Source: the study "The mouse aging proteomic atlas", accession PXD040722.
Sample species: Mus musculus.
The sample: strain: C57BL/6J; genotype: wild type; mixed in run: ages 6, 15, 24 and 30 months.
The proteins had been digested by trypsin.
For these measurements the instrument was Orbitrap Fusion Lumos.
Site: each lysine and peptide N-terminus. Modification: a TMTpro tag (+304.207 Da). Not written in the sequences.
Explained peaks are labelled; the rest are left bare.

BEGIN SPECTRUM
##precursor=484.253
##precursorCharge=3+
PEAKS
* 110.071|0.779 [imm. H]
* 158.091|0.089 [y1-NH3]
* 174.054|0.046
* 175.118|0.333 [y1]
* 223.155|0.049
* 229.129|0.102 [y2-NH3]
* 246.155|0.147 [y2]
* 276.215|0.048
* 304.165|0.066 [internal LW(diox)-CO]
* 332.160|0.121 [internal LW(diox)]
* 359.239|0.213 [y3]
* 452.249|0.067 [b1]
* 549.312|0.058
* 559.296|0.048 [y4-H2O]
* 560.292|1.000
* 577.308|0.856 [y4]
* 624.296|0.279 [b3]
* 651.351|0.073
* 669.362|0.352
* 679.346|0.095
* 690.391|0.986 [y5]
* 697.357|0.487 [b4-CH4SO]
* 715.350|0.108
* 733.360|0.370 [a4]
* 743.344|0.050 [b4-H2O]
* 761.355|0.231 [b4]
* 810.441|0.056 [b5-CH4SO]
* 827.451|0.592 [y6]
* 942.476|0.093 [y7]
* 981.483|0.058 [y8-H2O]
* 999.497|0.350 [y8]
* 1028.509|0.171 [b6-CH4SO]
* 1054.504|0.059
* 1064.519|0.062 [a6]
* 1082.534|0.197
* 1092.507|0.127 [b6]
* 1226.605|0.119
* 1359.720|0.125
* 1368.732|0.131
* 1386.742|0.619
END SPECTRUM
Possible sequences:
#1 M(ox)GDHLW(diox)IAR, highly likely, 90%
Mods: oxidation on M1 and dioxidation on W6 | Molecular formula: C57[13C]7H100N16[15N]2O18S | Matched intensity: 69% | Bonds covered: 8 of 8 | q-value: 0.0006 | Source protein: Glutamine synthetase (Glul, P15105) | Species: Mus musculus | Order taken from the database: none